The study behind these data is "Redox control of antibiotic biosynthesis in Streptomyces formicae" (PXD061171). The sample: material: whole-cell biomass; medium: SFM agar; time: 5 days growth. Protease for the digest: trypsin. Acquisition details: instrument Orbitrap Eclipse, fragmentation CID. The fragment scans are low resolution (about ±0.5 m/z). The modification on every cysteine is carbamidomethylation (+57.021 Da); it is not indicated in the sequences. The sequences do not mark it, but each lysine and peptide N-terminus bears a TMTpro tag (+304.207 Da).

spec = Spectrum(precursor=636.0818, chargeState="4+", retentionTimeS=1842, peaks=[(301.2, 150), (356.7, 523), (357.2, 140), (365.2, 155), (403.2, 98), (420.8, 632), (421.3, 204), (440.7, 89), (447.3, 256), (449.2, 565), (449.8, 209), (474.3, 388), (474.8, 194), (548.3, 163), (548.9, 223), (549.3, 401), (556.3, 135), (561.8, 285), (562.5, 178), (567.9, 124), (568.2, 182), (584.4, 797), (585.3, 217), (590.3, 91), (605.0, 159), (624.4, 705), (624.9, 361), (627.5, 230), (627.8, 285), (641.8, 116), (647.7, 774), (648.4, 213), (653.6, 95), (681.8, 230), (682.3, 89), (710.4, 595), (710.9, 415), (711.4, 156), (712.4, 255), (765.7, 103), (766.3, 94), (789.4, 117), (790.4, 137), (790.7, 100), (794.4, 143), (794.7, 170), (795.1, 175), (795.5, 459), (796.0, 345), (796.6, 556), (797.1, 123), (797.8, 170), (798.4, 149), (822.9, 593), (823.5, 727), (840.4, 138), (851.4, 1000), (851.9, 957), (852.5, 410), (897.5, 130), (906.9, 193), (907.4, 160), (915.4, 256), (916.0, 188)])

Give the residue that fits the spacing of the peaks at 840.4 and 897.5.
Observed difference: 57.1. Matching residue: glycine (G). Residue mass: 57.0.

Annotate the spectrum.
548.3 [y2 +PK] | 624.4 [y10++] | 681.8 [y11++ +D] | 710.4 [y12++ +G] | 822.9 [y14++ +PQ] | 549.3 [y14+++] | 851.4 [y15++ +G] | 915.4 [y16++ +Q] | 447.3 [b2 +AA] | 584.4 [b3 +H] | 712.4 [b4 +Q] | 356.7 [b4++] | 840.4 [b5 +Q] | 420.8 [b5++] | 897.5 [b6 +G] | 561.8 [b8++ +PQ] | 590.3 [b9++ +G] | 647.7 [b10++ +D] | 797.8 [b14++] | 556.3 [a3] | 474.3 [y12+++ or y6++] | 585.3 [b3 iso1]

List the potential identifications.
{"AAHQQGPQGDGGGEGGERPK": "almost certain, 99%"}

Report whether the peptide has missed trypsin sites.
No site was missed.

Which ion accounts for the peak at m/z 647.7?
m/z 647.7 is labelled b10++, which refers to the first 10 residues (AAHQQGPQGD), charge 2+.